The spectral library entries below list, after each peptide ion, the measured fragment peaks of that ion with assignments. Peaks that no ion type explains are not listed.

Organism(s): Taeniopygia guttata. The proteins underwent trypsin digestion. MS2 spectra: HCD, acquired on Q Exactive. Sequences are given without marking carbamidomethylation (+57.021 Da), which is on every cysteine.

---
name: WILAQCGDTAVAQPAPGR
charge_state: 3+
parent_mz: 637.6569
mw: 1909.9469
mzs: [1116.513, 1098.495, 1045.474, 1027.465, 866.481, 795.443, 696.379, 679.352, 625.339, 612.347, 608.317, 497.283, 484.290, 480.257, 461.146, 434.130, 413.254, 400.229, 333.087, 329.193, 313.187, 312.168, 300.171, 299.171, 272.176, 249.146, 232.140, 200.103, 175.119, 173.092, 172.108, 171.113, 169.097, 159.092, 158.092, 155.082, 143.118, 141.102]
intensities: [8, 4, 2, 5, 1, 7, 24, 5, 8, 2, 9, 100, 3, 2, 1, 1, 3, 6, 4, 19, 1, 11, 10, 1, 21, 1, 2, 9, 8, 2, 2, 5, 6, 6, 1, 2, 5, 4]
annotation: ["b10", "b10-H2O", "b9", "b9-H2O", "y9", "y8", "y7", "y7-NH3", "y6", "b5", "y6-NH3", "y5", "b4", "y5-NH3", "int(QCGD)", "int(CGDT)", "b3", "y4", "int(CGD)", "y3", "int(LAQ)", "y3-NH3", "b2", "int(VAQ)", "a2", "y5^2+", "y2", "int(AQ)", "y1", "int(TA)", "int(AQ-CO)", "int(AV)", "int(PA)", "imm. W", "y1-NH3", "int(PG)", "int(AV-CO)", "int(PA-CO)"]
Reliability: 99%

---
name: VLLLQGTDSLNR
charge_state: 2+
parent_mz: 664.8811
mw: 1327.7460
mzs: [1116.592, 1003.521, 890.433, 873.403, 872.421, 762.371, 604.304, 489.280, 355.231, 326.243, 289.161, 213.160, 185.165, 175.119, 158.093, 129.113, 101.071]
intensities: [17, 28, 44, 17, 6, 43, 5, 18, 4, 40, 4, 100, 81, 37, 5, 4, 36]
annotation: ["y10", "y9", "y8", "y8-NH3", "y8-H2O", "y7", "y5", "y4", "int(LLQ)", "b3", "y2", "b2", "a2", "y1", "y1-NH3", "imm. R", "imm. Q"]
Reliability: 99%

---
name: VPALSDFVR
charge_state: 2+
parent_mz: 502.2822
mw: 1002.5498
mzs: [904.492, 807.437, 736.398, 623.314, 536.284, 452.749, 421.253, 282.181, 268.166, 197.128, 175.119, 169.133, 169.097, 141.102, 120.081, 86.097, 72.081, 70.066]
intensities: [10, 40, 31, 22, 2, 6, 11, 8, 6, 14, 8, 16, 48, 31, 2, 17, 40, 100]
annotation: ["y8", "y7", "y6", "y5", "y4", "y8^2+", "y3", "int(PAL)", "b3", "b2", "y1", "a2", "int(PA)", "int(PA-CO)", "imm. F", "imm. L/I", "imm. V", "imm. P"]
Reliability: 99%

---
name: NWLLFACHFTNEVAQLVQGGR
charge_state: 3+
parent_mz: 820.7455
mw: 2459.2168
mzs: [1703.783, 1555.804, 1533.686, 1418.733, 1405.656, 1404.640, 1401.695, 1290.600, 1271.667, 1254.647, 1189.561, 1170.622, 1153.594, 1080.554, 1056.583, 1024.013, 1015.492, 967.460, 927.539, 828.468, 811.441, 778.393, 767.352, 757.432, 740.402, 629.375, 527.299, 516.287, 516.200, 510.272, 445.164, 417.220, 414.213, 413.252, 400.195, 399.209, 397.185, 386.221, 379.145, 369.133, 313.187, 301.129, 300.170, 298.096, 289.161, 285.158, 284.101, 283.119, 273.134, 272.174, 272.134, 270.102, 261.160, 244.092, 242.149, 232.140, 227.175, 216.097, 200.103, 199.181, 175.119]
intensities: [2, 7, 5, 26, 2, 2, 5, 5, 26, 3, 4, 13, 2, 7, 9, 8, 2, 5, 21, 71, 4, 2, 2, 33, 8, 36, 8, 46, 7, 5, 2, 34, 74, 2, 8, 4, 7, 2, 2, 4, 2, 75, 4, 8, 26, 4, 16, 11, 100, 5, 4, 2, 2, 5, 2, 3, 7, 4, 6, 6, 10]
annotation: ["b14", "y14", "b12", "y13", "b11 M+1", "b11", "y13-NH3", "b10", "y12", "y12-NH3", "b9", "y11", "y11-NH3", "y19^2+", "y10", "y18^2+", "y18-NH3^2+", "y17^2+", "y9", "y8", "y8-NH3", "y14^2+", "b12^2+", "y7", "y7-NH3", "y6", "b4", "y5", "int(FACH)", "b4-NH3", "int(CHF)", "y4", "b3", "int(WLL)", "y4-NH3", "y4-H2O", "b3-NH3", "a3", "int(FAC)", "int(ACH)", "int(AQL)", "b2", "int(WL)", "int(CH)", "y3", "int(VQG)", "b2-NH3", "b2-H2O", "a2", "int(WL-CO)", "y3-NH3", "int(CH-CO)", "int(LF)", "int(NE)", "int(QL)", "y2", "int(LL)", "int(TN)", "int(AQ)", "int(LL-CO)", "y1"]
Reliability: 99%

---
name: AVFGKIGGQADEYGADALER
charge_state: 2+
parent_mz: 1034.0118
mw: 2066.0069
mzs: [1579.720, 1564.725, 1451.641, 1394.622, 1337.607, 1209.533, 1044.541, 1023.474, 948.955, 894.431, 875.414, 858.483, 846.908, 731.365, 673.401, 616.383, 603.314, 598.371, 588.386, 503.298, 488.284, 446.274, 417.248, 375.202, 347.209, 333.192, 318.182, 304.161, 186.124, 175.119, 171.113, 143.118]
intensities: [3, 55, 100, 21, 9, 24, 5, 20, 9, 17, 9, 3, 3, 15, 9, 43, 4, 11, 4, 26, 44, 5, 3, 10, 2, 41, 12, 8, 38, 33, 22, 16]
annotation: ["b16", "y15", "y14", "y13", "y12", "y11", "b11", "y9", "y18^2+", "y8", "y17^2+", "b9", "y16^2+", "y7", "b7", "b6", "y5", "b6-H2O", "a6", "b5", "y4", "int(FGKI)", "y3", "b4", "a4", "int(FGK)", "b3", "y2", "int(GK)", "y1", "b2", "a2"]
Reliability: 99%